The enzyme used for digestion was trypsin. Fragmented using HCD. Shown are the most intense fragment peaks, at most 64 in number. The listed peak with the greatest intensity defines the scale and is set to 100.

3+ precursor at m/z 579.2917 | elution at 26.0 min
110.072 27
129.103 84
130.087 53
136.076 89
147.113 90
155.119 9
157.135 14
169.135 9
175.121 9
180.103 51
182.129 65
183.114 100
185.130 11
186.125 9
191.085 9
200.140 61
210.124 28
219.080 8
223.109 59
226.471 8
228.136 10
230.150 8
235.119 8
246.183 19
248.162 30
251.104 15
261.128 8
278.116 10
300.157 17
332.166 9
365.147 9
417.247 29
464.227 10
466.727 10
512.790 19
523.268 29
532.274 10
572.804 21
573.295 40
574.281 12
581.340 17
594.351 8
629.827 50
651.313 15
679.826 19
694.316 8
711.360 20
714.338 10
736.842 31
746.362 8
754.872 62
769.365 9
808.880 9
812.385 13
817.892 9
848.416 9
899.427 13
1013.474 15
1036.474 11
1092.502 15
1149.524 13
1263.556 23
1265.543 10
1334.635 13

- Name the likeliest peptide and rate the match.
  * QVSYNVIRDEN(+0.98)GNVK (confidence 0.98)

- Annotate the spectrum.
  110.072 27 ?
129.103 84 y1-H2O
130.087 53 y1-NH3
136.076 89 imm(Y)
147.113 90 y1
155.119 9 ?
157.135 14 ?
169.135 9 ?
175.121 9 ?
180.103 51 ?
182.129 65 ?
183.114 100 ?
185.130 11 ?
186.125 9 ?
191.085 9 ?
200.140 61 a2
210.124 28 b2-H2O
219.080 8 ?
223.109 59 int(SY-CO)
226.471 8 ?
228.136 10 b2
230.150 8 ?
235.119 8 ?
246.183 19 y2
248.162 30 ?
251.104 15 int(SY)
261.128 8 ?
278.116 10 int(YN)
300.157 17 ?
332.166 9 ?
365.147 9 int(SYN)
417.247 29 y4
464.227 10 ?
466.727 10 y8++
512.790 19 ?
523.268 29 y9++
532.274 10 y5
572.804 21 y10++
573.295 40 parent-H2O+++
574.281 12 ?
581.340 17 ?
594.351 8 ?
629.827 50 y11++
651.313 15 b11-H2O++
679.826 19 b12-H2O++
694.316 8 ?
711.360 20 y12++
714.338 10 ?
736.842 31 b13-H2O++
746.362 8 y13-NH3++
754.872 62 y13++
769.365 9 ?
808.880 9 ?
812.385 13 ?
817.892 9 ?
848.416 9 ?
899.427 13 ?
1013.474 15 ?
1036.474 11 ?
1092.502 15 ?
1149.524 13 ?
1263.556 23 ?
1265.543 10 ?
1334.635 13 ?